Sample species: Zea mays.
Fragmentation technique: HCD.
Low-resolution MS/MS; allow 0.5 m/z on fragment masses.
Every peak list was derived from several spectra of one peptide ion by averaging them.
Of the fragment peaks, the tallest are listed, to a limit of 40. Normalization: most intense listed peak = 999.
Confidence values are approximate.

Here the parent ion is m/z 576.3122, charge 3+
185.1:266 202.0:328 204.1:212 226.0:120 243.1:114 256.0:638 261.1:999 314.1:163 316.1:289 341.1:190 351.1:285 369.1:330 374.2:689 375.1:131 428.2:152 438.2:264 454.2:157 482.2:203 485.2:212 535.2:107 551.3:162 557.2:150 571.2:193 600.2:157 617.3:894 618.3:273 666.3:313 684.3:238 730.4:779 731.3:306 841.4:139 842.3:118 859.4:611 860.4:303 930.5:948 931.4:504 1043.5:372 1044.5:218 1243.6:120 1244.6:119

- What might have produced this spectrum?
  DLSPASLLAELNEIGGK
Confidence in the match: confident, 99%

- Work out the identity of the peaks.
  204.1 = y2+, 243.1 = y3-H2O+, 261.1 = y3+, 316.1 = b3+, 374.2 = y4+, 375.1 = y4+ 13C, 485.2 = y5-H2O+, 571.2 = b6+, 600.2 = y6-NH3+, 617.3 = y6+, 618.3 = y6+ 13C, 666.3 = b7-H2O+, 684.3 = b7+, 730.4 = y7+, 731.3 = y7+ 13C, 841.4 = y8-H2O+, 859.4 = y8+, 860.4 = y8+ 13C, 930.5 = y9+, 931.4 = y9+ 13C, 1043.5 = y10+, 1044.5 = y10+ 13C, 1243.6 = y12+